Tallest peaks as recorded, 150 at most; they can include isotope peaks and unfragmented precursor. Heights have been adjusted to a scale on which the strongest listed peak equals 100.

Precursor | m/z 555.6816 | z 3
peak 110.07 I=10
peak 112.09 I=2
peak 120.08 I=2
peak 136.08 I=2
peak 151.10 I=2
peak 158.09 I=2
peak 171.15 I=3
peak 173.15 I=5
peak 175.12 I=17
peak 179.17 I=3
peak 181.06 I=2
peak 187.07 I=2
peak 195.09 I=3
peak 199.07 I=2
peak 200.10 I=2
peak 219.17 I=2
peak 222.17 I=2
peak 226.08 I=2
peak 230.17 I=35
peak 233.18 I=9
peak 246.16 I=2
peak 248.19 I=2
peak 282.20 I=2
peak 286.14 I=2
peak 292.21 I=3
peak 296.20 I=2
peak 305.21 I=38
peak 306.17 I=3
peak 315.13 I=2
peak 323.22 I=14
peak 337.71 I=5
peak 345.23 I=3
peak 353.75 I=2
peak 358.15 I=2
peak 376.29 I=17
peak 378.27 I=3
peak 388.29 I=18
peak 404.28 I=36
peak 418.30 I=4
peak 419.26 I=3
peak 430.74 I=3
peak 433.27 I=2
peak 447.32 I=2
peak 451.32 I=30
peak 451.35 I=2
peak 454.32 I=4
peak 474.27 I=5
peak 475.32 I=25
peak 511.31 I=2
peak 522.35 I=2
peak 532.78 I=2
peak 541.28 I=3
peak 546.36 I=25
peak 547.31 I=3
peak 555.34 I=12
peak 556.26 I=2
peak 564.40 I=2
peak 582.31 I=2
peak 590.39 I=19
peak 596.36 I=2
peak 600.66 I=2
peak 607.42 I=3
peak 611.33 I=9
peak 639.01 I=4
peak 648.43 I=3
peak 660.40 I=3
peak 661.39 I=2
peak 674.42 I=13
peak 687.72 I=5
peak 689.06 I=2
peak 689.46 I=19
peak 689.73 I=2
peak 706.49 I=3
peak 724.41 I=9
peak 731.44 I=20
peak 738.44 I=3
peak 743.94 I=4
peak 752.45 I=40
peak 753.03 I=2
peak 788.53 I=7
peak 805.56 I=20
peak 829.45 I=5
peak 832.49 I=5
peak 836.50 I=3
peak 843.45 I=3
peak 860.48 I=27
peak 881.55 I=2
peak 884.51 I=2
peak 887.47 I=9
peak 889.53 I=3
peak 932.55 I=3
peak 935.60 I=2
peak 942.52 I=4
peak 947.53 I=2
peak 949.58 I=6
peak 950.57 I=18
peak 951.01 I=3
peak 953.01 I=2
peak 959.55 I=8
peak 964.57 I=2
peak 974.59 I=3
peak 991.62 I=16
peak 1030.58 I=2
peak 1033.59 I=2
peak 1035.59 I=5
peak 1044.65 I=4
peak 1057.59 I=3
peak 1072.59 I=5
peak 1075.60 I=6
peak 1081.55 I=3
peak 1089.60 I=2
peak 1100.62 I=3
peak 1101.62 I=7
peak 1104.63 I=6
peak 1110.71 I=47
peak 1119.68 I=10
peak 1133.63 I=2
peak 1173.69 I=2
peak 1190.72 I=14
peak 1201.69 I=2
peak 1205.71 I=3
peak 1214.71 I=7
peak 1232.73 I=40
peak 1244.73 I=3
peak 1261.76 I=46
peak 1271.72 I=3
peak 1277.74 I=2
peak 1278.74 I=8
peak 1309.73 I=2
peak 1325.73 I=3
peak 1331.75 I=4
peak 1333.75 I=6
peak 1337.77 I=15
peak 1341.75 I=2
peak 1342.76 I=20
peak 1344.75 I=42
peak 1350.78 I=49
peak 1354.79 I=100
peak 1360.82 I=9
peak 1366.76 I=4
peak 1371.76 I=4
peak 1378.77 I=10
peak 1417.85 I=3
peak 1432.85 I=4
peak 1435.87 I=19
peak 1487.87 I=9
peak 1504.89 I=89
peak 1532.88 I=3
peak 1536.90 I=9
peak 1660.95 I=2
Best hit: (+304.21)-VAAQGEVVRK(+304.21) [99%]
Monoisotopic mass: 1664.0230 Da; Precursor mass error: -0.0 ppm; Cleavages seen: 9 of 9; Protein: Bifunctional glutamate/proline--tRNA ligase (Eprs1, Q8CGC7); Position in protein: 830-839; Order not shown by the fragments: none
Labelled peaks:
| m/z | ion |
|---|---|
| 451.32 | y1 |
| 607.42 | y2 |
| 706.49 | y3 |
| 353.75 | y3(2+) |
| 805.56 | y4 |
| 991.62 | y6 |
| 1119.68 | y7 |
| 1190.72 | y8 |
| 1261.76 | y9 |
| 404.28 | b1 |
| 475.32 | b2 |
| 546.36 | b3 |
| 674.42 | b4 |
| 731.44 | b5 |
| 860.48 | b6 |
| 959.55 | b7 |
| 1214.71 | b9 |
| 590.39 | y2-17 |
| 689.46 | y3-17 |
| 788.53 | y4-17 |
| 974.59 | y6-17 |
| 1173.69 | y8-17 |
| 1244.73 | y9-17 |
| 843.45 | b6-17 |
| 942.52 | b7-17 |
| 376.29 | a1 |
| 447.32 | a2 |
| 832.49 | a6 |
| 286.14 | internal GEV |
| 315.13 | internal QGE |
| 112.09 | immonium R-17 |
| 305.21 | whole tag |

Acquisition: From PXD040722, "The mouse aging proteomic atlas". Biological source: Mus musculus. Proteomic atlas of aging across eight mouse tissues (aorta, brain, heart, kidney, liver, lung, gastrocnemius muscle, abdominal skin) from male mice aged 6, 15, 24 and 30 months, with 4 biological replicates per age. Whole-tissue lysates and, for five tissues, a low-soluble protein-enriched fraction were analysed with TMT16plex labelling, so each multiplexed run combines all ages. Sample conditions: strain: C57BL/6J; genotype: wild type; mixed in run: ages 6, 15, 24 and 30 months. Digestion of the proteins employed trypsin. Spectra from Orbitrap Fusion Lumos.